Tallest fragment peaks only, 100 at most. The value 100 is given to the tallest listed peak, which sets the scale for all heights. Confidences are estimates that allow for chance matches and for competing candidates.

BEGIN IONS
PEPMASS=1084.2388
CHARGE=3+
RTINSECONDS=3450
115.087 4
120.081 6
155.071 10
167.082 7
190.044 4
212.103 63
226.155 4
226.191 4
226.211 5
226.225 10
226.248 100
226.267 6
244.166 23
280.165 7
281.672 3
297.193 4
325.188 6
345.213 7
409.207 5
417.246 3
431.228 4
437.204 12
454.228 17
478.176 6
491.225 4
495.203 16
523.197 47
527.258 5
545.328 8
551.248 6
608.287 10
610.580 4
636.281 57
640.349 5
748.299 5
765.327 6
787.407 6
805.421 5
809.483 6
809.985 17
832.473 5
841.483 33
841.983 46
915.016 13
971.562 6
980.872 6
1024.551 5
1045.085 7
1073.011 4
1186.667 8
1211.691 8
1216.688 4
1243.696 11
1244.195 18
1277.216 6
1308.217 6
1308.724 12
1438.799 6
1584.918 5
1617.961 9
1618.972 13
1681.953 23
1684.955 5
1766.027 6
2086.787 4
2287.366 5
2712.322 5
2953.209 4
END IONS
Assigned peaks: 244.17 y2 +PK | 345.21 y3 +T | 545.33 y5 +SL | 1584.92 y14 | 1681.95 y15 +P | 841.48 y15(2+) | 915.02 y16(2+) +F | 971.56 y17(2+) +I | 1045.09 y18(2+) +F | 1186.67 y21(2+) +PSV | 1243.70 y23(2+) +GG | 1308.22 y24(2+) +E | 523.20 b5 | 636.28 b6 +L | 765.33 b7 +E | 226.16 y2-H2O | 1617.96 y15-CH4SO | 809.48 y15-CH4SO(2+) | 832.47 y15-H2O(2+) | 1211.69 y23-CH4SO(2+) | 748.30 b7-NH3 | 495.20 a5 | 608.29 a6 | 212.10 GGP internal | 325.19 PNI internal | 431.23 PSVF internal | 437.20 PN[-17.0265]LE internal | 551.25 PN[-17.0265]LEGG internal | 120.08 F immonium | 841.98 y15(2+) iso1 | 1244.20 y23(2+) iso1 | 1308.72 y24(2+) iso1 | 1618.97 y15-CH4SO iso1
Putative IDs:
#1 C[+57.0215]PAPN[-17.0265]LEGGPSVFIFPPNIKDVLM[+15.9949]ISLTPK (35%)

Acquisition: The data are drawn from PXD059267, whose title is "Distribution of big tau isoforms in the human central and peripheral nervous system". The sample analysed here came from Homo sapiens. Conditions of this sample: material: spinal cord. Peptides were produced with trypsin as the protease. The measurements used Orbitrap Exploris 480 as the mass spectrometer and HCD for fragmentation.